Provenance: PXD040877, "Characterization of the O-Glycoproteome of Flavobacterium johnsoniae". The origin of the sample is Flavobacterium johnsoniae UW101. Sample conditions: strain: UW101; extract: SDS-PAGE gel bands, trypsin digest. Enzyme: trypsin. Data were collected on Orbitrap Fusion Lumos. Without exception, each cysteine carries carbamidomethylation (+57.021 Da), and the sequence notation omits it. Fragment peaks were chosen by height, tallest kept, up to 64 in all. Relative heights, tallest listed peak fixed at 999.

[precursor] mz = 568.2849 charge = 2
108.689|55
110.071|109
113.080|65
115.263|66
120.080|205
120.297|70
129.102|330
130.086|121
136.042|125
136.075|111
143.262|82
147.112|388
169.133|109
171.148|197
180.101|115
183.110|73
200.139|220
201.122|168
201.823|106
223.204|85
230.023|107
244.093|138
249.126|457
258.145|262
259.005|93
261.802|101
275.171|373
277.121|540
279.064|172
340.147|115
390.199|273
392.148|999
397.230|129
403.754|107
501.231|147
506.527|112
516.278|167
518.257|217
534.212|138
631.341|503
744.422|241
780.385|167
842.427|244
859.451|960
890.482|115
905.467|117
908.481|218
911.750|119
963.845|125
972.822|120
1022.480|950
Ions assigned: 147.11: y1 +K, 275.17: y2 +Q, 390.20: y3 +D, 518.26: y4 +Q, 631.34: y5 +L, 744.42: y6 +I, 859.45: y7 +D, 1022.48: y8 +M[Dioxidation], 277.12: b2 +IM[Dioxidation], 392.15: b3 +D, 129.10: y1-H2O, 130.09: y1-NH3, 258.15: y2-NH3, 501.23: y4-NH3, 842.43: y7-NH3, 249.13: a2, 244.09: internal QD, 279.06: internal M[Dioxidation]D
Possible sequences:
* IM[Dioxidation]DILQDQK, 0.90
Formula: C47H82N12O18S; Intensity explained: 65%; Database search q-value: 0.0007; Protein: Outer membrane transport energization protein ExbD (Fjoh_0492, A5FMP3); Species: Flavobacterium johnsoniae; Order not fixed by the main ion series: none